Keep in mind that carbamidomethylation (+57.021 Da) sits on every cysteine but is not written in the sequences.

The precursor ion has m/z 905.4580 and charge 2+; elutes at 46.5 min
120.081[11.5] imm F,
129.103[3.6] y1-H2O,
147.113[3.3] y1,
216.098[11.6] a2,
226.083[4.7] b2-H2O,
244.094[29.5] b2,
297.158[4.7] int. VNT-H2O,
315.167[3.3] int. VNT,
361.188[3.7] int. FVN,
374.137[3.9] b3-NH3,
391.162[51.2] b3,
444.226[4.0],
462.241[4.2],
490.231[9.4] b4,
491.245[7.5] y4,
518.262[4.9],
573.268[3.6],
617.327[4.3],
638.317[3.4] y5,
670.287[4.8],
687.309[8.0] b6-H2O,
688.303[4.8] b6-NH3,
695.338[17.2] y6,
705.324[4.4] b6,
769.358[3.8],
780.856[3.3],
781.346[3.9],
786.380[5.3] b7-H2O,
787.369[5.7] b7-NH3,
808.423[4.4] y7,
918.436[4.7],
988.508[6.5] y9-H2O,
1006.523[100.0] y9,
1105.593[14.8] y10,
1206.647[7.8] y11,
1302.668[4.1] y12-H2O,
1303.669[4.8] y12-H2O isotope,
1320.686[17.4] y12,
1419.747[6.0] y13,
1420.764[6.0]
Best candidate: NEFVNTVPTIGFNTEK - very strong
Modified residues: none; Formula: C81H124N20O27; Share of listed intensity explained: 88%; Source protein: ADP-ribosylation factor-like protein 4C (ARL4C, P56559); Protein positions: 36-51; Residues the ladder does not order: N1-E2, P8-T9, N13-E15

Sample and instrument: The biological source of the sample is Homo sapiens. Precursor fragmentation: HCD.